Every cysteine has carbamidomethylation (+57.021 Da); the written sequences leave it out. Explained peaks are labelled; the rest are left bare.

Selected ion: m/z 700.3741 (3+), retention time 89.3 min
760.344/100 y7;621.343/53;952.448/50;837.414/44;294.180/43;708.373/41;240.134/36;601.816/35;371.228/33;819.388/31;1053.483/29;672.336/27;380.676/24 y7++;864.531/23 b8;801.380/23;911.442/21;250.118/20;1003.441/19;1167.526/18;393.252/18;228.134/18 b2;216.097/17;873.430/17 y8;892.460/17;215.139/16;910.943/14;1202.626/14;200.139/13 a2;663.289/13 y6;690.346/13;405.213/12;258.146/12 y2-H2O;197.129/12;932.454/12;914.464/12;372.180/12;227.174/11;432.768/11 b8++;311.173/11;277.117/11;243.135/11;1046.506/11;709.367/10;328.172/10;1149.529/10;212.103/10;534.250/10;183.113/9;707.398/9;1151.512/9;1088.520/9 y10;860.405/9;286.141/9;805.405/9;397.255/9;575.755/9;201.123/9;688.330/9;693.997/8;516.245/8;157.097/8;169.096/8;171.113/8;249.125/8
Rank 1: NIKPLLNAFSQLPGSENEK
ID confidence: highly likely, 90%
Modifications: none; Elemental formula: C93H151N25O30; Theoretical neutral mass: 2098.1059 Da; Share of listed intensity explained: 21%; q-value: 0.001; Observed mass: 2098.100 Da
Probably mixed in: EKFEGVELNTDESPMVFK, 3+, precursor 700.33. Ions: 294.180 is y2, 393.252 is y3, 405.213 is b3, 621.343 is y5, 690.346 is b6, 708.373 is y6, 819.388 is b7, 837.414 is y7, 952.448 is y8, 1167.526 is y10

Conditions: Taxonomy: Cricetulus griseus. Sample details: strain: CHO-K1 (monoclonal antibody producing); material: cells; medium: SFM-II; treatment: 37 °C (no shift). Digestion enzyme: trypsin. Acquisition: HCD on Orbitrap Eclipse.